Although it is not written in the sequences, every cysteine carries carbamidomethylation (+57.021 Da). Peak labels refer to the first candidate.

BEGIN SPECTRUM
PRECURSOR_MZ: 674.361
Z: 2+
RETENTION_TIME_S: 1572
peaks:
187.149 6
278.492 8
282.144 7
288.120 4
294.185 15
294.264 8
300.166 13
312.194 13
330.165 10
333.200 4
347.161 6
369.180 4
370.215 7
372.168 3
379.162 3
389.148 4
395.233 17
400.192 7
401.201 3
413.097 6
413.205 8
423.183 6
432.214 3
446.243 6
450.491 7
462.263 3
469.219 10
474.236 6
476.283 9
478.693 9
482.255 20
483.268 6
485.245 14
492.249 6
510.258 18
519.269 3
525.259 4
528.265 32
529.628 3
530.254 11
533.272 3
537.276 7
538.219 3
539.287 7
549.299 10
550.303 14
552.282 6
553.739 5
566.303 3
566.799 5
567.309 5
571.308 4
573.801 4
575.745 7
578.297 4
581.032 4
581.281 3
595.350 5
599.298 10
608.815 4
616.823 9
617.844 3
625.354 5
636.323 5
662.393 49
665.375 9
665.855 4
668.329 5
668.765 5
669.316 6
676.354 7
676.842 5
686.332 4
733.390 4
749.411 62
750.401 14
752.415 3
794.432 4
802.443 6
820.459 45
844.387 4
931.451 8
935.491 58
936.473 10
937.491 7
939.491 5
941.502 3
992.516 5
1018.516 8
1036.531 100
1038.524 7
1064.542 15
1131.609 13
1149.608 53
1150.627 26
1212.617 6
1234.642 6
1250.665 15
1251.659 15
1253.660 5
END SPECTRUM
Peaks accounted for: 288.120: internal TDA, 294.185: b3-H2O, 312.194: b3, 330.165: internal ITD, 395.233: b4-H2O, 401.201: internal ITDA, 462.263: y4, 510.258: b5-H2O, 528.265: b5, 549.299: y5, 566.303: y11-H2O++, 566.799: y11-NH3++, 571.308: a6, 599.298: b6, 616.823: y12-H2O++, 662.393: y6, 665.855: p-NH3++, 668.329: b7-H2O, 686.332: b7, 749.411: y7, 802.443: y8-H2O, 820.459: y8, 935.491: y9, 1018.516: y10-H2O, 1036.531: y10, 1131.609: y11-H2O, 1149.608: y11, 1250.665: y12, 1251.659: y12 isotope
Interpretation: PTITDASLSLSSR - high
PTMs: none; Molecular formula: C56H98N16O22; Explained intensity: 55%; Backbone bonds with an ion: 9 of 12; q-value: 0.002; Measured neutral mass: 1346.707 Da; Cleavage: one end was not made by the enzyme; Order not fixed by the main ion series: L10-R13

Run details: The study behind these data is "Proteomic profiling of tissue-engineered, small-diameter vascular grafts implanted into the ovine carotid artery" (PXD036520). The sample under study is from Ovis aries. Digestion was done with trypsin. Instrument: timsTOF Pro.